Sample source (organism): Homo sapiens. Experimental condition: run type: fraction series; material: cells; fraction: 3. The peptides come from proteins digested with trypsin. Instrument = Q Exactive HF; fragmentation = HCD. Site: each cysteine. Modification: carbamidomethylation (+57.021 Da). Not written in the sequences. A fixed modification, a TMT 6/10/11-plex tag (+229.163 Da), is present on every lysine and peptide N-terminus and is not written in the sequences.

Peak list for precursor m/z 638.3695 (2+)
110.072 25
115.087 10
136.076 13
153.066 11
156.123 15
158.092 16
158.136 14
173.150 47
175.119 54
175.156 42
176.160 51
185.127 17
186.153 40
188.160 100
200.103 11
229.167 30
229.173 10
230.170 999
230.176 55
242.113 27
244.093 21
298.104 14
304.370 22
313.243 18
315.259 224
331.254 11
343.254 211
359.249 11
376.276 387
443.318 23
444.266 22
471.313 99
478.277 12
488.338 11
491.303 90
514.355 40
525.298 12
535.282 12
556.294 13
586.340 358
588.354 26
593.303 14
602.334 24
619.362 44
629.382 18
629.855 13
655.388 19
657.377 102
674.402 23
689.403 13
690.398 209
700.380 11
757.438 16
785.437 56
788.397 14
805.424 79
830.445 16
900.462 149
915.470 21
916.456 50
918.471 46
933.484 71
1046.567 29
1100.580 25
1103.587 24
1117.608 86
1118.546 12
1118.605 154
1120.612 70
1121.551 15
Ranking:
1) IQDAQDK | 99%
Mods: only the fixed ones
Chemical formula: C49[13C]8H96N12[15N]2O18
Monoisotopic mass: 1274.7236 Da
Error: +0.7 ppm
Explained intensity: 71%
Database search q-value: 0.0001
Order not shown by the fragments: none
Fragment annotation: 230.17 cleaved tag; 376.28 y1; 586.34 b3; 315.26 a1; 343.25 b1; 690.40 y4; 900.46 b6; 657.38 b4; 471.31 b2; 491.30 y2; 805.42 y5; 933.48 y6; 785.44 b5; 916.46 y6-NH3; 619.36 y3; 602.33 y3-NH3; 443.32 a2; 244.09 internal QD; 915.47 y6-H2O; 629.38 a4; 757.44 a5; 788.40 y5-NH3; 629.86 prec-NH3++; 200.10 internal AQ; 359.25 y1-NH3